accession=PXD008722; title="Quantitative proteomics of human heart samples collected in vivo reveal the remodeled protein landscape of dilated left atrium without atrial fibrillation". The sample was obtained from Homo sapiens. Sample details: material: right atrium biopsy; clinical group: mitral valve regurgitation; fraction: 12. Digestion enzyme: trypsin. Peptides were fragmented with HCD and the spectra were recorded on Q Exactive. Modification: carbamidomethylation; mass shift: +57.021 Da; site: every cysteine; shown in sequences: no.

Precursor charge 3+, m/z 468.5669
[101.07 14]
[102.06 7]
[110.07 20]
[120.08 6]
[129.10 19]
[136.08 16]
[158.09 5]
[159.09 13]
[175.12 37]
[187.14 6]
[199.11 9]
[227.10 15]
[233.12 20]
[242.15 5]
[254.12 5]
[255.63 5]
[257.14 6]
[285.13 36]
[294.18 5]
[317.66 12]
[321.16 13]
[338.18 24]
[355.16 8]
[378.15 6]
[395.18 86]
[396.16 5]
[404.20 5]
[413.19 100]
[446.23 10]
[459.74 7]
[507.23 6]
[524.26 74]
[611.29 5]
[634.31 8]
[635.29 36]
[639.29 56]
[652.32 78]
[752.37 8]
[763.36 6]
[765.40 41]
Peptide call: HFQPEIQWYR (0.99)
Mods: none
Molecular formula: C67H90N18O16
Calculated mass: 1402.6782 Da
Mass error: +0.5 ppm
Cleavages seen: 8 of 9
Species: Homo sapiens
Observed mass: 1402.679 Da
Order not shown by the fragments: H1-F2
Marked peaks: y1 175.12, y2 338.18, y3 524.26, y4 652.32, y5 765.40, b2 285.13, b3 413.19, b4++ 255.63, b5 639.29, b6 752.37, y1-NH3 158.09, y2-NH3 321.16, y3-NH3 507.23, y3-NH3++ 254.12, y4-H2O 634.31, y4-NH3 635.29, b3-H2O 395.18, b3-NH3 396.16, a2 257.14, a5 611.29, internal-PE-CO 199.11, internal-PE 227.10, internal-IQ 242.15, internal-QPE 355.16, imm. Q 101.07, imm. E 102.06, imm. H 110.07, imm. F 120.08, imm. Y 136.08, imm. W 159.09